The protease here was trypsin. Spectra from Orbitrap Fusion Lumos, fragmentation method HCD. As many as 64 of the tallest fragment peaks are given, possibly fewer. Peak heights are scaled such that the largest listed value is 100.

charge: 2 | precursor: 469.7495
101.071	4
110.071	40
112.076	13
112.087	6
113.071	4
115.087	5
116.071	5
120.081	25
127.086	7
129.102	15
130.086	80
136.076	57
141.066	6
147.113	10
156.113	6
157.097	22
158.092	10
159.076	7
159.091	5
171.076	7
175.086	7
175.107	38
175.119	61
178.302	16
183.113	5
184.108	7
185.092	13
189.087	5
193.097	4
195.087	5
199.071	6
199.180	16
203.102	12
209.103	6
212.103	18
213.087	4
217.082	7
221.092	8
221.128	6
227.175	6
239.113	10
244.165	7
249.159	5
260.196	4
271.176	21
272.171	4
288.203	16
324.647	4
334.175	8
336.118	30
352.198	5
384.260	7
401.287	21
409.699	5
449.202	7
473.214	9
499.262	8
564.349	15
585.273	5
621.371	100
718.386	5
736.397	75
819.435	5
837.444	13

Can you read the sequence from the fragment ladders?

Precursor neutral mass is 937.484 Da (m/z 469.7495, charge state 2+).

y ladder, starting at 19.018 for water plus a proton, read from the C-terminus:
y1 175.119: +156.101 = R
y2 288.203: +113.084 = L/I
y3 401.287: +113.084 = L/I
y4 564.349: +163.062 = Y
y5 621.371: +57.022 = G
y6 736.397: +115.026 = D
y7 837.444: +101.047 = T
Between the last y ion and the whole peptide (MH+): 101.05 = T

The matching sequence is TTDGYILR, which has a calculated mass of 937.487 Da. Note that the steps do not separate L from I.

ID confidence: secure
Peak annotations:
| m/z | ion |
|---|---|
| 621.371 | y5 |
| 736.397 | y6 |
| 175.119 | y1 |
| 136.076 | immonium Y |
| 175.107 | a2 |
| 336.118 | int DGY |
| 271.176 | y2-NH3 |
| 401.287 | y3 |
| 199.180 | int IL-CO |
| 288.203 | y2 |
| 564.349 | y4 |
| 185.092 | b2-H2O |
| 837.444 | y7 |
| 203.102 | b2 |
| 158.092 | y1-NH3 |
| 334.175 | int GYI |
| 221.092 | int GY |
| 384.260 | y3-NH3 |
| 217.082 | int TD |
| 449.202 | int DGYI |
| 112.087 | immonium R-NH3 |
| 199.071 | int TD-H2O |
| 227.175 | int IL |
| 189.087 | int TD-CO |
| 718.386 | y6-H2O |
| 819.435 | y7-H2O |
| 193.097 | int GY-CO |